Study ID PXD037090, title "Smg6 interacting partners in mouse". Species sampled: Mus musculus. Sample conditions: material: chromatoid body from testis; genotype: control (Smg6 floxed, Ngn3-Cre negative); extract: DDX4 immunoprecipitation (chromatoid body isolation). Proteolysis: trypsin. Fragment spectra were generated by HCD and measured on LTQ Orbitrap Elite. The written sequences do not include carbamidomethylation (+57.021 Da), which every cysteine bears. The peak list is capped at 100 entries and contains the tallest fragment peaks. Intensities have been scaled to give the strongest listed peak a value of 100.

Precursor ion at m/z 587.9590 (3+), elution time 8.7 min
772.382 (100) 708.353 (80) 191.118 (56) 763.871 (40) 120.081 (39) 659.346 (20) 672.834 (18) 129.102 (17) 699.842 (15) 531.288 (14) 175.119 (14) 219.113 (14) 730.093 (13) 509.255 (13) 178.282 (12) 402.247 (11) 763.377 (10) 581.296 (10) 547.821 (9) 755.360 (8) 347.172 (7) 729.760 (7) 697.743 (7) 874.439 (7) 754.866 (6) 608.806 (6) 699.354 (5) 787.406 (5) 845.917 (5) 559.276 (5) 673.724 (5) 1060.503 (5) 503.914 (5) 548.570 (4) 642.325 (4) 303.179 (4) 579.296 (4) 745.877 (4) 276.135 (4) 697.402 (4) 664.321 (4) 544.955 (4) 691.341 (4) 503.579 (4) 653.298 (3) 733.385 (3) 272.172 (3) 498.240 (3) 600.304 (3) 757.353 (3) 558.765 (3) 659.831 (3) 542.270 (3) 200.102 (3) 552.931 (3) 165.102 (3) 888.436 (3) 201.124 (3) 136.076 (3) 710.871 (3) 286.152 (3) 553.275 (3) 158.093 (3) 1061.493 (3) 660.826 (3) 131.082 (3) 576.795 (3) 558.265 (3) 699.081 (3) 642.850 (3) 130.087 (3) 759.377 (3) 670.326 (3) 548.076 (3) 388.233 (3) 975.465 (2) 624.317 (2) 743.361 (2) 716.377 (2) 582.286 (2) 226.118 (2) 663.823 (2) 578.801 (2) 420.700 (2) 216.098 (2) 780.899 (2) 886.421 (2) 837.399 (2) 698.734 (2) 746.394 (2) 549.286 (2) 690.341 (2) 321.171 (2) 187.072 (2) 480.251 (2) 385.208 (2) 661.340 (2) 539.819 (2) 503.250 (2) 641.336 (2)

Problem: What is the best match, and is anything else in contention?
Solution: {"AFQAQRGESQQEVQR": "99%"}

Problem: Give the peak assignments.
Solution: 120.081 (immonium F), 158.093 (y1-NH3), 175.119 (y1), 187.072 (GE internal), 191.118 (a2), 200.102 (QA internal), 216.098 (SQ internal), 219.113 (b2), 276.135 (FQ internal), 286.152 (y2-NH3), 303.179 (y2), 321.171 (y5-H2O++), 347.172 (b3), 402.247 (y3), 531.288 (y4), 582.286 (p-NH3+++), 608.806 (y10++), 641.336 (y5-H2O), 642.325 (y5-NH3), 659.346 (y5), 664.321 (y11-NH3++), 672.834 (y11++), 699.354 (y12-H2O++), 699.842 (y12-NH3++), 708.353 (y12++), 763.377 (y13-H2O++), 763.871 (y13-NH3++), 772.382 (y13++), 787.406 (y6), 837.399 (y14-NH3++), 845.917 (y14++), 874.439 (y7), 888.436 (b8), 975.465 (b9), 1060.503 (y9)

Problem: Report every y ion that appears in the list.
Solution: y1, y2, y3, y4, y5, y6, y7, y9, y10, y11, y12, y13 and y14.

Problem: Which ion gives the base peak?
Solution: The peak at m/z 772.382 belongs to y13++, i.e. the last 13 residues (QAQRGESQQEVQR), charge 2+.

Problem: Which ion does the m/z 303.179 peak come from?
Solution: m/z 303.179 is assigned as y2, that is, the last 2 residues (QR), charge 1+.

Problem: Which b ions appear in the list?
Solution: b2, b3, b8 and b9.